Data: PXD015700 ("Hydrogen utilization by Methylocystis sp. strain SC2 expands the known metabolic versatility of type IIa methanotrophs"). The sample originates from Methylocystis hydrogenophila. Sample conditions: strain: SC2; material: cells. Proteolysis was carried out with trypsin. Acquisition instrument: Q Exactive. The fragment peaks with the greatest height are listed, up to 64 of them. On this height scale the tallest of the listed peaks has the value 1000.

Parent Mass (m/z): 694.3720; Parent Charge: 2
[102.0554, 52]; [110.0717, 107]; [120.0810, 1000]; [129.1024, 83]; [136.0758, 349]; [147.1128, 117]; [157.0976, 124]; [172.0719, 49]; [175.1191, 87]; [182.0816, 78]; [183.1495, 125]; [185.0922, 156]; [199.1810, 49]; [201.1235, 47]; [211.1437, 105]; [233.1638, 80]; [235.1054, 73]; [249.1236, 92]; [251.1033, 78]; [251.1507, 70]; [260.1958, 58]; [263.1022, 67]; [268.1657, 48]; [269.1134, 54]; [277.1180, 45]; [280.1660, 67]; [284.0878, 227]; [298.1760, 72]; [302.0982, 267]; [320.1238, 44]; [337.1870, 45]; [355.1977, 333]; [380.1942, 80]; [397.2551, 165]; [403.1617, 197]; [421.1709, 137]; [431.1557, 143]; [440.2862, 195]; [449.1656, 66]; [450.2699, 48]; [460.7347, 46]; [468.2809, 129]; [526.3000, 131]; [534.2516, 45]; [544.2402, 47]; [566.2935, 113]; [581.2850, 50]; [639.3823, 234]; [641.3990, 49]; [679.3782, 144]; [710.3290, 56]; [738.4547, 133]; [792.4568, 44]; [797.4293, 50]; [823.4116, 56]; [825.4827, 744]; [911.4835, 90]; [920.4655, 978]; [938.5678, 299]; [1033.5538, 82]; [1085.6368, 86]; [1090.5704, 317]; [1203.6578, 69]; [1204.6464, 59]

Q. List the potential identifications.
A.
- SPIGLPLEFC(+57.02)VR	0.99

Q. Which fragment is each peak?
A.
175.12: y1
581.29: y4
710.33: y5
823.41: y6
920.47: y7
460.73: y7²⁺
1033.55: y8
1090.57: y9
1203.66: y10
185.09: b2
298.18: b3
355.20: b4
468.28: b5
280.17: b3-H2O
337.19: b4-H2O
450.27: b5-H2O
157.10: a2
440.29: a5
268.17: internal PIG
102.06: immonium E
120.08: immonium F